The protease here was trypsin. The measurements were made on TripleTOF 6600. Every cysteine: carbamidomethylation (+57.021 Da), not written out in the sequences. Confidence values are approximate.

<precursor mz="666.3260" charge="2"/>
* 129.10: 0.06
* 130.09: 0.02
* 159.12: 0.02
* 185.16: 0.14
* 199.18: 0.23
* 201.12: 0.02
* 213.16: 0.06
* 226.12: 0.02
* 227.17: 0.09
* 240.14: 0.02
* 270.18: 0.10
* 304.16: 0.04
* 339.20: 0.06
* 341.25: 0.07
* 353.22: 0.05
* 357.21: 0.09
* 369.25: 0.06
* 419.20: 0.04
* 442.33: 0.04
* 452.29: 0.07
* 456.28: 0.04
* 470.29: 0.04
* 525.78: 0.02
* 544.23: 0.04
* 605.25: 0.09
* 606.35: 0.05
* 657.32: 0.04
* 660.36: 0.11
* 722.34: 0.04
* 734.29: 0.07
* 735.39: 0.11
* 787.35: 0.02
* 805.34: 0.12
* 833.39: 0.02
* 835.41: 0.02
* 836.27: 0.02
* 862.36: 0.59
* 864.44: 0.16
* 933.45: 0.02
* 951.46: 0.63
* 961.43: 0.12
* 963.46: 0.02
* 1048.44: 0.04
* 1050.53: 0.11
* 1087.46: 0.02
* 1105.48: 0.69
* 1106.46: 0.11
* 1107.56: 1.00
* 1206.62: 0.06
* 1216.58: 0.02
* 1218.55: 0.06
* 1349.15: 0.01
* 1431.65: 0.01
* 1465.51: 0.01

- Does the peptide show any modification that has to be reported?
  No, there is none to report.

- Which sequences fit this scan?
  ILGSVGAEADDER
Match probability: 99%

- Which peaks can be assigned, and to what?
  a2 199.18, b2 227.17, y2 304.16, b4-H2O 353.22, LGSV internal 357.21, b5-H2O 452.29, b5 470.29, y11-H2O 2+ 544.23, y5 605.25, parent-H2O 2+ 657.32, y6 734.29, y7 805.34, y8 862.36, y9 961.43, y10 1048.44, y11-H2O 1087.46, y11 1105.48, y12 1218.55

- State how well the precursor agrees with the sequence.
  From the calculated m/z, 666.3255, an error of +0.7 ppm follows.

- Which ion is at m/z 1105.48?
  The signal at m/z 1105.48 is annotated y11: the last 11 residues (GSVGAEADDER), charge 1+.

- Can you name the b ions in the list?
  b2 and b5.

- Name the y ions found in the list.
  y2, y5, y6, y7, y8, y9, y10, y11 and y12.